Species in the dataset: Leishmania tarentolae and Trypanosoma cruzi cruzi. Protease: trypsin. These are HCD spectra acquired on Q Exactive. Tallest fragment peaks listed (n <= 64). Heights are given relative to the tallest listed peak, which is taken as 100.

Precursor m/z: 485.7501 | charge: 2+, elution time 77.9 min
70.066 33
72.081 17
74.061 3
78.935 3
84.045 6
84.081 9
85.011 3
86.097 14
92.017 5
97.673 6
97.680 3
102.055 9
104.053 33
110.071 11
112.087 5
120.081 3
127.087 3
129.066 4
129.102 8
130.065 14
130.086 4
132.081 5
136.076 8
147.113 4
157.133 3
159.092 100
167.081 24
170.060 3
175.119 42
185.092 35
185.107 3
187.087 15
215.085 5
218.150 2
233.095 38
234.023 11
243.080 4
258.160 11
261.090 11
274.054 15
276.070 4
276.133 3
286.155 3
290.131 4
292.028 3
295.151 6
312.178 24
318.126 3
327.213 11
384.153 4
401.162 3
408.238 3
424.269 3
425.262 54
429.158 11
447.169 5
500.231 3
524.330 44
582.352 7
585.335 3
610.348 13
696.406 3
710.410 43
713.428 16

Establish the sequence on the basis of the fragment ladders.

Converting the precursor at m/z 485.7501 (2+) to neutral mass gives 969.486 Da.

From the C-terminus, the y series, with water plus one proton (19.018) as its origin:
y1 175.119: +156.101 = R
y2 312.178: +137.059 = H
y3 425.262: +113.084 = L/I
y4 524.330: +99.068 = V
y5 710.410: +186.080 = W
What is left from the last y ion to MH+: 260.08 = perhaps E + M (order unknown)

Take a proton (1.007) as the start and read the b series from the N-terminus:
b2 261.090: +260.083 = perhaps E + M (order unknown)
b3 447.169: +186.079 = W

These singly charged ions give only part of the sequence: {260.083}WVLHR. Leu and Ile weigh the same, so both are written L.

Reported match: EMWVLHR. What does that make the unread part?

EM accounts for the 260.083 gap (calc. 260.083).
Peptide mass: 969.485 Da (calculated).

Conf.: 0.99
Fragment annotation:
* 72.081 = imm. V
* 84.045 = imm. E-H2O
* 86.097 = imm. L/I
* 102.055 = a1+
* 104.053 = imm. M
* 110.071 = imm. H
* 112.087 = imm. R-NH3
* 159.092 = imm. W
* 175.119 = y1+
* 233.095 = a2+
* 243.080 = b2-H2O+
* 258.160 = int. WV-CO
* 261.090 = b2+
* 286.155 = int. WV
* 290.131 = int. MW-CO
* 295.151 = y2-NH3+
* 312.178 = y2+
* 318.126 = int. MW
* 408.238 = y3-NH3+
* 425.262 = y3+
* 429.158 = b3-H2O+
* 447.169 = b3+
* 524.330 = y4+
* 710.410 = y5+
Probable second peptide in the scan: RVAPWMPLREAK (3+), giving y1+ 147.113, y2+ 218.150, b3+ 327.213, b4+ 424.269, b5+ 610.348, y6+ 713.428